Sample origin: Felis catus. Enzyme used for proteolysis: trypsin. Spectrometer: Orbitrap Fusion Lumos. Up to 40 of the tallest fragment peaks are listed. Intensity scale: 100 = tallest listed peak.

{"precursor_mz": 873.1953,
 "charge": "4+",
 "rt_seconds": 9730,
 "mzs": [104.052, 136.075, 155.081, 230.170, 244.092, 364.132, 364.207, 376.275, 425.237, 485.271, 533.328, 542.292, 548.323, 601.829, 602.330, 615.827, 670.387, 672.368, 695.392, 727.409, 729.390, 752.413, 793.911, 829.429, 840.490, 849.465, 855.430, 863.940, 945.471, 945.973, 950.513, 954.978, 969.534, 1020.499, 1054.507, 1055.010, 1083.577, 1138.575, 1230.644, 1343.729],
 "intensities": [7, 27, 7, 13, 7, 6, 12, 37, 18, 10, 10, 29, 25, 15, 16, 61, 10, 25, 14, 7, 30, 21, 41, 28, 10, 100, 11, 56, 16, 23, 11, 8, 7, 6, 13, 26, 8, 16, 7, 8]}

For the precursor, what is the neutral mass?
The calculation (m/z − 1.00728) × 4 returns 3488.752 Da.

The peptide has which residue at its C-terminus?
K = lysine.

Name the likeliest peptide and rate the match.
(+229.16)-GVFHGIENFINEASYMSILGMTPGFGDK(+229.16)
Estimated probability: 0.99

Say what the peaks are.
104.052 is Imm-M; 136.075 is Imm-Y; 155.081 is internal PG; 230.170 is tag ion; 244.092 is internal EN; 364.207 is b5++; 376.275 is y1+; 425.237 is y6++; 485.271 is b7++; 533.328 is b3+; 542.292 is b8++; 548.323 is y3+; 615.827 is b9++; 670.387 is b4+; 672.368 is b10++; 695.392 is y4+; 727.409 is b5+; 729.390 is b11++; 752.413 is y5+; 793.911 is b12++; 829.429 is b13++; 840.490 is b6+; 849.465 is y6+; 863.940 is b14-H2O++; 945.471 is b15-H2O++; 945.973 is b15-NH3++; 950.513 is y7+; 969.534 is b7+; 1054.507 is b17-H2O++; 1055.010 is b17-H2O++ M+1; 1083.577 is b8+; 1138.575 is y9+; 1230.644 is b9+; 1343.729 is b10+

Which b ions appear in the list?
b3, b4, b5, b6, b7, b8, b9, b10, b11, b12 and b13.

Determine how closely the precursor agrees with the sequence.
The expected m/z is 873.1951, making the error +0.2 ppm.